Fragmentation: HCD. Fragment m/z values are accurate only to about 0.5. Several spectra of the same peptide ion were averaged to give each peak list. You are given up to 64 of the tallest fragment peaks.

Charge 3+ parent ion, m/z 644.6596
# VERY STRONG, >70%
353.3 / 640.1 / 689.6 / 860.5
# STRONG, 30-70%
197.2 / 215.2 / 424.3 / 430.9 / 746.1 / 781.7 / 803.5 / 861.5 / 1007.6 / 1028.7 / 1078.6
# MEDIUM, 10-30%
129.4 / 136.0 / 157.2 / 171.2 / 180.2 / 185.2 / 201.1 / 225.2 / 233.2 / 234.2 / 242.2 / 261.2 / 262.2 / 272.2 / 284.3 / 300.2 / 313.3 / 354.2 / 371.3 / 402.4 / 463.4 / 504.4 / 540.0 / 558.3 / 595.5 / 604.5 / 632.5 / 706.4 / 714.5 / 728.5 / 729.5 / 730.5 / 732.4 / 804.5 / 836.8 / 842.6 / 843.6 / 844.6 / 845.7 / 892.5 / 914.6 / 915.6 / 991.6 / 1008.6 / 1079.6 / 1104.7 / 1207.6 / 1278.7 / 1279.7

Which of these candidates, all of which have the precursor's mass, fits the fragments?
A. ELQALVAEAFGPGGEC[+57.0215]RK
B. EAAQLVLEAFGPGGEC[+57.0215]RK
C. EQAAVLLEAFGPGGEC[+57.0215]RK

A fits best. Matches among the b and y ions: 20 for A, 15 for B and 13 for C.

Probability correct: 99%
Fragment annotation: 215.2 a2, 225.2 b2-H2O, 353.3 b3-H2O, 371.3 b3, 402.4 y7^2+, 424.3 b4-H2O, 430.9 y8^2+, 463.4 y3, 504.4 y9^2+, 540.0 y10^2+, 595.5 y11-H2O^2+, 604.5 y11^2+, 640.1 y12^2+, 689.6 y13^2+, 706.4 y6, 746.1 y14^2+, 781.7 y15^2+, 803.5 y7, 804.5 y7 isotope, 845.7 y16^2+, 860.5 y8, 861.5 y8 isotope, 1007.6 y9, 1008.6 y9 isotope, 1078.6 y10, 1079.6 y10 isotope, 1207.6 y11, 1278.7 y12, 1279.7 y12 isotope